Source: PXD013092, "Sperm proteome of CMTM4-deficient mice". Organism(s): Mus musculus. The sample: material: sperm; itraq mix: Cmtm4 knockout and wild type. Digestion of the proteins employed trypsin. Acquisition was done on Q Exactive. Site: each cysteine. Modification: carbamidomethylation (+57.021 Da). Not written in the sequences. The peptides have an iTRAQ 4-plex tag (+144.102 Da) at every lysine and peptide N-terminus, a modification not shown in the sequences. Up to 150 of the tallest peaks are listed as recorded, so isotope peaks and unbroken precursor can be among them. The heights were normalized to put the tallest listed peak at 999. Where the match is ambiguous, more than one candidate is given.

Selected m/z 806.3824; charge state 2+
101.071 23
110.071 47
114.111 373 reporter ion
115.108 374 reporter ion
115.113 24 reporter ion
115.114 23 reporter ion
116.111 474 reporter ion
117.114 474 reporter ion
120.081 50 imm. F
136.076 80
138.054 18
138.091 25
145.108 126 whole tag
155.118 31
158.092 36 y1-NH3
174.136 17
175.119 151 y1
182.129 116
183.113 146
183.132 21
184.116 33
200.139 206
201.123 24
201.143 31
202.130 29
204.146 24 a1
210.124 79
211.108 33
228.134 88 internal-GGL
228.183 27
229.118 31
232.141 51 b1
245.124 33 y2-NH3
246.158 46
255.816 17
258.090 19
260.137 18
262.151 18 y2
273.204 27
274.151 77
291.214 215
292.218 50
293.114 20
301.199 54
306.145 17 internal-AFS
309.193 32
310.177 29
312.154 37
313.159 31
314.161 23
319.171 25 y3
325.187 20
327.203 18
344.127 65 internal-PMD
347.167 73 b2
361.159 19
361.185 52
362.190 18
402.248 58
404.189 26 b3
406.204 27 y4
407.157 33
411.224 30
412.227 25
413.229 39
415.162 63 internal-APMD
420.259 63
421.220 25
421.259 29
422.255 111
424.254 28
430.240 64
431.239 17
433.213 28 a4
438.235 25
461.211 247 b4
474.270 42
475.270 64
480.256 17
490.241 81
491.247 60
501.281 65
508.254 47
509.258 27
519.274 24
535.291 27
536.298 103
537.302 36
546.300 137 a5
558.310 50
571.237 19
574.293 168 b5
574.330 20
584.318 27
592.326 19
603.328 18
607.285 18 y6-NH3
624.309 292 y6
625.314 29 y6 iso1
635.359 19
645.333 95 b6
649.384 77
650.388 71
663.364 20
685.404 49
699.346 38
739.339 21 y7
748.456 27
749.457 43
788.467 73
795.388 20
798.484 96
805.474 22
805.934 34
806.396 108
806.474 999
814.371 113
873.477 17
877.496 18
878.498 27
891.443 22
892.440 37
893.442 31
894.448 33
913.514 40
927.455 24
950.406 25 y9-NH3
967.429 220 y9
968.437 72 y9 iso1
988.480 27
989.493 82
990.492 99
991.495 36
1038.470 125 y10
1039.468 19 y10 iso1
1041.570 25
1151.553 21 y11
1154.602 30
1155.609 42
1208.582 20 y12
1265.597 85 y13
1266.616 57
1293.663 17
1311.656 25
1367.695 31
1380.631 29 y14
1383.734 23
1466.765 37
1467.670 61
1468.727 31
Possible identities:
#1 SDGGLAPMDAFSGSR 0.99
PTMs: only the fixed ones; Chemical formula: C64[13C]3H106N19[15N]O24S; Monoisotopic mass: 1610.7481 Da; Precursor error: +1.4 ppm; Matched intensity: 42%; Bonds covered: 12 of 14; Residues the ladder does not order: P7-M8, A10-F11